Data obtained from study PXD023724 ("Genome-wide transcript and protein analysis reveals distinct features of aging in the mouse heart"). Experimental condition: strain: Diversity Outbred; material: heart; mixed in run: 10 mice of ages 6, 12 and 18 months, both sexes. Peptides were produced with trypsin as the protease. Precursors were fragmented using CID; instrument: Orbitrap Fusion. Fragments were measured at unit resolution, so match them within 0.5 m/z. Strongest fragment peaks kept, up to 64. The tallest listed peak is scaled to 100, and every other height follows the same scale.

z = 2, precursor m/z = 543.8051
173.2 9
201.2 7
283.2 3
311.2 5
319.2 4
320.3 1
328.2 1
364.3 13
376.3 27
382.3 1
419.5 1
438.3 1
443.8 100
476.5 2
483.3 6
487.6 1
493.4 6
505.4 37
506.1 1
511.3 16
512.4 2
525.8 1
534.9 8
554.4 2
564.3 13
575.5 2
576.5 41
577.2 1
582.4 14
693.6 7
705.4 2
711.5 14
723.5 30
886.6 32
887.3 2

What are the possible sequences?
TVYFAEK(+229.16) - near certain

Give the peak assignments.
y5^2+ at 443.8, y3 at 576.5, y2 at 505.4, y5 at 886.6, y4 at 723.5, y1 at 376.3, b4 at 511.3, b6 at 711.5, b5 at 582.4, b5-H2O at 564.3, b3 at 364.3, a2 at 173.2, parent-H2O^2+ at 534.9, b2 at 201.2, b6-H2O at 693.6, a4 at 483.3, a5 at 554.4, b4 iso1 at 512.4

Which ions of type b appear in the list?
b2, b3, b4, b5 and b6.

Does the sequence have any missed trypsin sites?
None present.